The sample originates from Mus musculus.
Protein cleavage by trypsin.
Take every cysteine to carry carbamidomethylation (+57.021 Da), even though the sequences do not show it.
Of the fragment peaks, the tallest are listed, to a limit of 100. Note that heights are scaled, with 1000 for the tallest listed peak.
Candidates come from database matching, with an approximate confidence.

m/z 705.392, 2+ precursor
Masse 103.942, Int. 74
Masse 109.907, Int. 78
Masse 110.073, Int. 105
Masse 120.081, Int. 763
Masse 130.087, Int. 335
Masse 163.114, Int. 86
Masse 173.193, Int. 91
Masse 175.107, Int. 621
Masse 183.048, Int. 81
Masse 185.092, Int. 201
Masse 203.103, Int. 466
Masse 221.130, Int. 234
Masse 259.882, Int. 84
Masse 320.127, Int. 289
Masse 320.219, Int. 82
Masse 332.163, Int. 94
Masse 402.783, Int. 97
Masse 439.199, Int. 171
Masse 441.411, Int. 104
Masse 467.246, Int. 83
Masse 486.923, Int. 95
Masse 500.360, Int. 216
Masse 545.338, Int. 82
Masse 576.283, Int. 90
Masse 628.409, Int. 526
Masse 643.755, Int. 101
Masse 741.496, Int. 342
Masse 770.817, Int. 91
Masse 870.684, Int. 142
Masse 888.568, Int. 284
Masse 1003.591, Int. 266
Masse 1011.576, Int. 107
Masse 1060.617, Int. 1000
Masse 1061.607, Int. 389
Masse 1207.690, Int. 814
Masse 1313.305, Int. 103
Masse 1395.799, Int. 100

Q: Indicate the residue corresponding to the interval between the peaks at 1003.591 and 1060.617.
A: It works out to 57.026, which fits glycine (G) (residue mass 57.021).

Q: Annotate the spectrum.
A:
mz,ion
500.360,y4
628.409,y5
741.496,y6
888.568,y7
1003.591,y8
1060.617,y9
1207.690,y10
203.103,b2
185.092,b2-H2O
332.163,b3-H2O
175.107,a2
320.127,FGD internal
120.081,imm. F

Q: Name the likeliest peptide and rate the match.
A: TTFGDFIQLLVR
Confidence: 99%

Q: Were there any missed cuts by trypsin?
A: The peptide contains none.

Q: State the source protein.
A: Cytosolic 10-formyltetrahydrofolate dehydrogenase (Aldh1l1, Q8R0Y6), residues 382 to 393.

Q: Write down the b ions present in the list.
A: b2.